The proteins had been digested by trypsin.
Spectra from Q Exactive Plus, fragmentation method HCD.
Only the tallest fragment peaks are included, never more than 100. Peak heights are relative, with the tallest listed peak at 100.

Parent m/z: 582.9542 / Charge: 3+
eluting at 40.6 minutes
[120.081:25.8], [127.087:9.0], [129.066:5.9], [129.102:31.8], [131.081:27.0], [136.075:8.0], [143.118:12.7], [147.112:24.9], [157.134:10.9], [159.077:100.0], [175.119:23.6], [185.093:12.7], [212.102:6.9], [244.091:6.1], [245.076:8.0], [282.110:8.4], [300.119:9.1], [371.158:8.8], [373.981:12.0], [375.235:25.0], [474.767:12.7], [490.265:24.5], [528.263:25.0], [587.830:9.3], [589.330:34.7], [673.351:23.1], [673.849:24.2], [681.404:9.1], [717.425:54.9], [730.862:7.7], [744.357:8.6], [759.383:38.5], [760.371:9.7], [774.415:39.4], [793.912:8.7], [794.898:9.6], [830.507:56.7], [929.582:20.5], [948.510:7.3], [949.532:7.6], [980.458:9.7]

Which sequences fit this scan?
* TGAGDGDDEVLKVDLSR, 0.99

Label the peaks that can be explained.
175.119 → y1
375.235 → y3
490.265 → y4
589.330 → y5
717.425 → y6
830.507 → y7
929.582 → y8
673.351 → y12(2+)
730.862 → y13(2+)
759.383 → y14(2+)
794.898 → y15(2+)
159.077 → b2
212.102 → b3-H2O
131.081 → a2
129.066 → internal-GA
244.091 → internal-AGD
245.076 → internal-DE
673.849 → y12(2+) 13C

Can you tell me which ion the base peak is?
m/z 159.077 is assigned as b2, that is, the first 2 residues (TG), charge 1+.